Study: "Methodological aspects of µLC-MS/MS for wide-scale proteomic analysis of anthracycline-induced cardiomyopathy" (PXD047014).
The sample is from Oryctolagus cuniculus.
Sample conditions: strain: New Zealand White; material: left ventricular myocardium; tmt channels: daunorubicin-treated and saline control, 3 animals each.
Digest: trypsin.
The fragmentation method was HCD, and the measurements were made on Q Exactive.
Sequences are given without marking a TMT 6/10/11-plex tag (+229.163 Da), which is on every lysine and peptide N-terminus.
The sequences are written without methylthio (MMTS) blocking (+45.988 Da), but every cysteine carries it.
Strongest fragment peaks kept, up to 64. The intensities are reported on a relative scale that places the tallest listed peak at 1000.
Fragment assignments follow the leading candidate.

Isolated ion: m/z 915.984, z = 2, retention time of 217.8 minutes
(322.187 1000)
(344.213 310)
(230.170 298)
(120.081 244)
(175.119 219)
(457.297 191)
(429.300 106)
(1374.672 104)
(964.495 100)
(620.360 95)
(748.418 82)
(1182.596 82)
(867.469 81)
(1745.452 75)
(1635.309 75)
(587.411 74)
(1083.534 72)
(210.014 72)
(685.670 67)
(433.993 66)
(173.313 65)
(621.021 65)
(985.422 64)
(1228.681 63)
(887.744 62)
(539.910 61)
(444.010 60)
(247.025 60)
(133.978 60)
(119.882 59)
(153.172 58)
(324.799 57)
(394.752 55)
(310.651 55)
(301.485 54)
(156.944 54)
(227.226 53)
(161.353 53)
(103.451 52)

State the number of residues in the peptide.
Peptide length = 13 residues.

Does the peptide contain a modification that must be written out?
No, there is none to report.

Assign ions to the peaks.
175.119 = y1 +R | 322.187 = y2 +F | 867.469 = y7 | 1374.672 = y11 | 344.213 = b1 +N | 457.297 = b2 +L | 620.360 = b3 +Y | 748.418 = b4 +Q | 964.495 = b6 +SE | 1182.596 = b8 +AF | 429.300 = a2 | 120.081 = imm. F | 230.170 = intact tag

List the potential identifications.
NLYQSEAFLVDFR
ID confidence: secure, 99%

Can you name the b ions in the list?
b1, b2, b3, b4, b6 and b8.

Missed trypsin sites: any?
No missed sites.